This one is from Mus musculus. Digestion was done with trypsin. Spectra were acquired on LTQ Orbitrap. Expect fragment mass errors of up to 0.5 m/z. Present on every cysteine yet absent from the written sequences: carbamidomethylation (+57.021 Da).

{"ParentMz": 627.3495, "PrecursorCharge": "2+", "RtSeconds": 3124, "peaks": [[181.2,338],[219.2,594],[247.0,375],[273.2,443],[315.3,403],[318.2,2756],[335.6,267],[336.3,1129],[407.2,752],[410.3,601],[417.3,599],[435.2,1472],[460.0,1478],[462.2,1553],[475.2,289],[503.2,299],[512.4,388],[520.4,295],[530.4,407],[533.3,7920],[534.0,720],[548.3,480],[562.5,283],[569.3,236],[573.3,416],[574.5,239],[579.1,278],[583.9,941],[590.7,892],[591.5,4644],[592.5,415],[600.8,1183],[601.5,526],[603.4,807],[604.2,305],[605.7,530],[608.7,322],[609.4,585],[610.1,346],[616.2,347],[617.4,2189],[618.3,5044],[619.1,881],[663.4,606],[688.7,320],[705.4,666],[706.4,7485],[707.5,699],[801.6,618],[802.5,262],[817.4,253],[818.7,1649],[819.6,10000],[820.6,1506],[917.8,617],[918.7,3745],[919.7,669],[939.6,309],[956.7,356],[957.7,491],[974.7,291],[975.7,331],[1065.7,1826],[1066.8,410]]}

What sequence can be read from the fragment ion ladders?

Converting the precursor at m/z 627.3495 (2+) to neutral mass gives 1252.684 Da.

Starting from water plus a proton (19.018), the y series reads from the C-terminus:
y(n) 181.2: +162.2 = an unassigned stretch
y(n) 315.3: +134.1 = an unassigned stretch
y(n) 462.2: +146.9 = F
y(n) 591.5: +129.3 = E
y(n) 706.4: +114.9 = D
y(n) 819.6: +113.2 = L/I
y(n) 918.7: +99.1 = V
y(n) 1065.7: +147.0 = F
From the last y ion up to MH+: 188.0 = perhaps G + M, or S + T (order unknown)

b ladder (N-terminus first), start = proton (1.007):
b(n) 336.3: +335.3 = an unassigned stretch
b(n) 435.2: +98.9 = V
b(n) 548.3: +113.1 = L/I
b(n) 663.4: +115.1 = D
b(n) 939.6: +276.2 = perhaps E + F, or E + M(+15.99), or L/I + Y (order unknown)
MH+ less water exceeds the last b ion by 296.1, corresponding to an unassigned stretch

What the steps support is <gap 188.0>FVLDEF<gap 134.1><gap 162.2>; they leave the rest open. Each L may be isoleucine.

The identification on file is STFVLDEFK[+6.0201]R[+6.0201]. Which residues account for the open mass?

ST accounts for the 188.0 gap (calc. 188.080).
K[+6.0201] accounts for the 134.1 gap (calc. 134.115).
R[+6.0201] accounts for the 162.2 gap (calc. 162.121).
Whole peptide: calculated 1252.685 Da, measured 1252.684.

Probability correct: 99%
Ion assignments: 819.6 y6 | 533.3 y8(2+) | 706.4 y5 | 618.3 parent-H2O(2+) | 591.5 y4 | 918.7 y7 | 318.2 b3-H2O | 1065.7 y8 | 462.2 y3 | 820.6 y6 13C | 460.0 y7(2+) | 435.2 b4 | 336.3 b3 | 583.9 y9(2+) | 407.2 a4 | 707.5 y5 13C | 919.7 y7 13C | 801.6 y6-H2O | 663.4 b6 | 410.3 y6(2+) | 417.3 b4-H2O | 548.3 b5 | 592.5 y4 13C | 1066.8 y8 13C | 530.4 b5-H2O | 315.3 y2 | 181.2 y1 | 939.6 b8